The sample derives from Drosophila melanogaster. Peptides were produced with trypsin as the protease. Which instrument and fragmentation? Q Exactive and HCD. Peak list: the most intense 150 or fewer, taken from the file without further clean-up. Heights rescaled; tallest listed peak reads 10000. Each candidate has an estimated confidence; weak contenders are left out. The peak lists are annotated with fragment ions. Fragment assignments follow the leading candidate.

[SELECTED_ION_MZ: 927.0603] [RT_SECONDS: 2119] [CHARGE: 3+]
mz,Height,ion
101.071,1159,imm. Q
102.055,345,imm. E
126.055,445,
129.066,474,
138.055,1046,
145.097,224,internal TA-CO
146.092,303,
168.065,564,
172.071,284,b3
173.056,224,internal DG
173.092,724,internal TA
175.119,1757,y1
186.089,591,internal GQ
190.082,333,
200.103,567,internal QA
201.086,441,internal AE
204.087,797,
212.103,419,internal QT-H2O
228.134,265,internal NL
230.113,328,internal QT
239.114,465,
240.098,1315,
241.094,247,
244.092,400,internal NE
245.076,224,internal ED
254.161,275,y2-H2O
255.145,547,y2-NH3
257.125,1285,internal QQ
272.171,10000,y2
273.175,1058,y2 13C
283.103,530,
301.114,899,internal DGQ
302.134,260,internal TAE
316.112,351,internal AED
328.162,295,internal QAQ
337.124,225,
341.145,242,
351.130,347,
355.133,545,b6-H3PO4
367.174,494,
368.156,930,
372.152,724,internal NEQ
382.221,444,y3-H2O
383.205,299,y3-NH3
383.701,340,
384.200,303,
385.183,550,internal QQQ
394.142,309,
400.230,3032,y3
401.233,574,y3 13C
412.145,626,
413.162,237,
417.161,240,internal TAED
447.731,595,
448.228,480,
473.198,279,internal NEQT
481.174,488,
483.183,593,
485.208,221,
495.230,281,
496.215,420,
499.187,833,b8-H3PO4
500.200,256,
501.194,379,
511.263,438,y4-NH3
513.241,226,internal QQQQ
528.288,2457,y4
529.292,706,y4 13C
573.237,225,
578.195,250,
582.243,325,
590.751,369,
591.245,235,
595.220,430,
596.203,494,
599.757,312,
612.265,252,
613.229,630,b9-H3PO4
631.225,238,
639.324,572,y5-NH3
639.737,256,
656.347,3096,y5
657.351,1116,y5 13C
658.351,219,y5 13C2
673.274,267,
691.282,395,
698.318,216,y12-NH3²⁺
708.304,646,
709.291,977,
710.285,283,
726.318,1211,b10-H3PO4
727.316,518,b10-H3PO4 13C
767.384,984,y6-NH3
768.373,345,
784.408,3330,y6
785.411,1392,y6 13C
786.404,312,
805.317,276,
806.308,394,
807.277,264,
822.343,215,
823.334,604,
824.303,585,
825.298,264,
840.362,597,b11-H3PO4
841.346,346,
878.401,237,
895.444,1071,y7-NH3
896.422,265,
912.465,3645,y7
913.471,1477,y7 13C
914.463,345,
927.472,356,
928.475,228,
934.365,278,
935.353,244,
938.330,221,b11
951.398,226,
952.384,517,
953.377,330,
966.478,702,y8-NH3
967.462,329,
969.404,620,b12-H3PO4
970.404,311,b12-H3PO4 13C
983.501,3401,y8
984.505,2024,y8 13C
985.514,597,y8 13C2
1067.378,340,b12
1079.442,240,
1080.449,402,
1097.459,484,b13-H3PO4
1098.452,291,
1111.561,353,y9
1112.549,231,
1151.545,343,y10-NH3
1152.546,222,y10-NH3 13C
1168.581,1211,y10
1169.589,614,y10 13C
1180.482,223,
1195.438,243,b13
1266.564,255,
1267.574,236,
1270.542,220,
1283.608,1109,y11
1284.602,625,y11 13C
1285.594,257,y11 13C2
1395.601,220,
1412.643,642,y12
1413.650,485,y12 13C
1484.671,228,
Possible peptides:
- GGGGGS[+79.9663]GSNLNEQTAEDGQAQQQQQPR - 0.55
- GGGGGSGS[+79.9663]NLNEQTAEDGQAQQQQQPR - 0.40
Observed mass: 2778.159 Da